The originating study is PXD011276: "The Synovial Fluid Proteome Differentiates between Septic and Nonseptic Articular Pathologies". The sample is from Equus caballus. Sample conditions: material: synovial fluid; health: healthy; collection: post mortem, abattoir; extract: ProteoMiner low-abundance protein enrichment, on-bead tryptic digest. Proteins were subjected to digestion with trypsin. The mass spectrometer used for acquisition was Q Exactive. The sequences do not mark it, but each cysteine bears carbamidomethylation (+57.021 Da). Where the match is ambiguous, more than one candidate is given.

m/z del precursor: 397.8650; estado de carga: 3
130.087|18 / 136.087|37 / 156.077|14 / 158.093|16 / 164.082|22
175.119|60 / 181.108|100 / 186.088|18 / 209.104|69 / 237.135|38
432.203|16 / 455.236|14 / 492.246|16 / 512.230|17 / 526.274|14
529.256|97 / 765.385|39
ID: HAGGSPRPPCR, strong, 90%
PTMs: only the fixed ones; Chemical formula: C48H78N20O14S; Theoretical neutral mass: 1190.5727 Da; Matched intensity: 74%; Backbone bonds with an ion: 4 of 10; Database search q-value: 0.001; Protein match: Angiogenin (ANG, Q5VI84); Protein positions: 107-117
Labelled peaks:
130.087|18 = ? / 136.087|37 = ? / 156.077|14 = ? / 158.093|16 = y1-NH3 / 164.082|22 = ?
175.119|60 = y1 / 181.108|100 = a2 / 186.088|18 = int(AGG) / 209.104|69 = b2 / 237.135|38 = ?
432.203|16 = y3 / 455.236|14 = ? / 492.246|16 = y9++ / 512.230|17 = y4-NH3 / 526.274|14 = ?
529.256|97 = y4 / 765.385|39 = y6-NH3